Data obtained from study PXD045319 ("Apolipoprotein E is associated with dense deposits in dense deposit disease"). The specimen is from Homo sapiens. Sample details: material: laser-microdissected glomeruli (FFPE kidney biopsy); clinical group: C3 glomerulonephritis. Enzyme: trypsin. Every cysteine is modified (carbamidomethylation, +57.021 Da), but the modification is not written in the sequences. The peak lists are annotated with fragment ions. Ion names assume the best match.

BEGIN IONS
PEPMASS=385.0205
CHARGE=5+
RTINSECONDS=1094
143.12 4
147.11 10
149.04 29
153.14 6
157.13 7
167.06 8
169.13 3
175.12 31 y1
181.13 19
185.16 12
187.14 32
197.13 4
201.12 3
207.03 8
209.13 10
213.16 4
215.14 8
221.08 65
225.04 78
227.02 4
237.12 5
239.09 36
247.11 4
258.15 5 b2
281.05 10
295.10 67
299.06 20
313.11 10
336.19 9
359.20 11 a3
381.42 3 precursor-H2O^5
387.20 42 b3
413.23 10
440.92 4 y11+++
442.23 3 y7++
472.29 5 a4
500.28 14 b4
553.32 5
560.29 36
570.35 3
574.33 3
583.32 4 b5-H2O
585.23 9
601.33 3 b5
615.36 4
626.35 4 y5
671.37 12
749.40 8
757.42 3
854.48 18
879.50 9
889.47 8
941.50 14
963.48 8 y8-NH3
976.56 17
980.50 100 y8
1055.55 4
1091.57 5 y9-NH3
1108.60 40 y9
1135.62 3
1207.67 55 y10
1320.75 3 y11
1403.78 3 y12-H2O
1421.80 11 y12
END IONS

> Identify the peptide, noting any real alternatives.
- RTEITIVKPQESAHRR, probability 99%

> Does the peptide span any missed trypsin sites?
Count: 2. Location: after R1 and R15.